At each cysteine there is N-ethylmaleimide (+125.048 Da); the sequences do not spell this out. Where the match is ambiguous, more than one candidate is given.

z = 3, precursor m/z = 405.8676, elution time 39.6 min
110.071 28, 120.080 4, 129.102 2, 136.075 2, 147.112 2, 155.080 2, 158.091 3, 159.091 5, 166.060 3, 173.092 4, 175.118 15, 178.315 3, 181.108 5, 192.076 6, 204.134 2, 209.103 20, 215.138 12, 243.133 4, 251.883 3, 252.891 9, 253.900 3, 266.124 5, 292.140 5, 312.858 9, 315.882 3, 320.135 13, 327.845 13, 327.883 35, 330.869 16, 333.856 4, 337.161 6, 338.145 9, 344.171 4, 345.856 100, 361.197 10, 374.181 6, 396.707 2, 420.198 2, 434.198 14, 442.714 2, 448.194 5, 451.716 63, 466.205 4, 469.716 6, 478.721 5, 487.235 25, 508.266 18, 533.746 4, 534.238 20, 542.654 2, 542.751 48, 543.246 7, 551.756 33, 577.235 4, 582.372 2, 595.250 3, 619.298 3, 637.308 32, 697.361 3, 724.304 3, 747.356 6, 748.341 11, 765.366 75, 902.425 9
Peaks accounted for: {"175.118": "y1 +R", "361.197": "y2 +W", "508.266": "y3 +F", "637.308": "y4 +E", "765.366": "y5 +Q", "902.425": "y6 +H", "451.716": "y6++", "487.235": "y7++ +A", "551.756": "y8++ +E", "243.133": "b2 +IE", "158.091": "y1-NH3", "344.171": "y2-NH3", "619.298": "y4-H2O", "747.356": "y5-H2O", "748.341": "y5-NH3", "374.181": "y5-H2O++", "442.714": "y6-H2O++", "478.721": "y7-NH3++", "542.751": "y8-H2O++", "543.246": "y8-NH3++", "215.138": "a2", "181.108": "internal-AH-CO", "209.103": "internal-AH", "266.124": "internal-HQ", "320.135": "internal-EAH-H2O", "337.161": "internal-AHQ", "338.145": "internal-EAH", "466.205": "internal-EAHQ", "110.071": "Imm-H", "120.080": "Imm-F", "159.091": "Imm-W"}
Best hit: IEAHQEFWR
Match confidence: confident, 99%
Elemental formula: C56H78N16O15; Theoretical neutral mass: 1214.5833 Da; Precursor error: -1.9 ppm; Matched intensity: 62%; Bond coverage: 8 of 8; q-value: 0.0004; Order taken from the database: none

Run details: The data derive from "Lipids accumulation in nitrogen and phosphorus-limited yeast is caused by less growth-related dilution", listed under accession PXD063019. The study's record names Yarrowia lipolytica and Rhodotorula toruloides. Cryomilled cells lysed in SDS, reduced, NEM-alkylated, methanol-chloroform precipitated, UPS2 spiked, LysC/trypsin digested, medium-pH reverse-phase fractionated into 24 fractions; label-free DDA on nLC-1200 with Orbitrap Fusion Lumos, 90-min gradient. Experimental condition: strain: IFO0880; material: cells; method: label-free data-dependent acquisition, Orbitrap Fusion Lumos. The protein sample was treated with trypsin for digestion. Fragment ions were generated by HCD.